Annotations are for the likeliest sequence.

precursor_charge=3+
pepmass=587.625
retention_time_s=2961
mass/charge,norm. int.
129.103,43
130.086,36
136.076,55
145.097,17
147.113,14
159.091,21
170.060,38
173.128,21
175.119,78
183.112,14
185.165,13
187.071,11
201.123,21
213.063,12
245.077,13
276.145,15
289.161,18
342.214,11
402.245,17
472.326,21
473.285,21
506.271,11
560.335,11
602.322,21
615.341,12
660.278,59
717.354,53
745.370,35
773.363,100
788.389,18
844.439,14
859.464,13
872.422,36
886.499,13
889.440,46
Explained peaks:
y1: 175.12
y3: 289.16
y4: 402.25
y5: 473.29
y6: 602.32
y7: 717.35
y8: 788.39
y9: 889.44
b6: 660.28
b7: 773.36
b8: 872.42
a7: 745.37
a8: 844.44
int(VT-CO): 173.13
int(VT-H2O): 183.11
int(AD): 187.07
int(VT): 201.12
int(ED): 245.08
Top candidate: RAMEDGIVTADEALGGR
Est. probability: 99%
Modifications: none | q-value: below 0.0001

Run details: The specimen is from Microbacterium sp. Sample conditions: strain: HG3. Protease for the digest: trypsin. Source instrument: Q Exactive HF.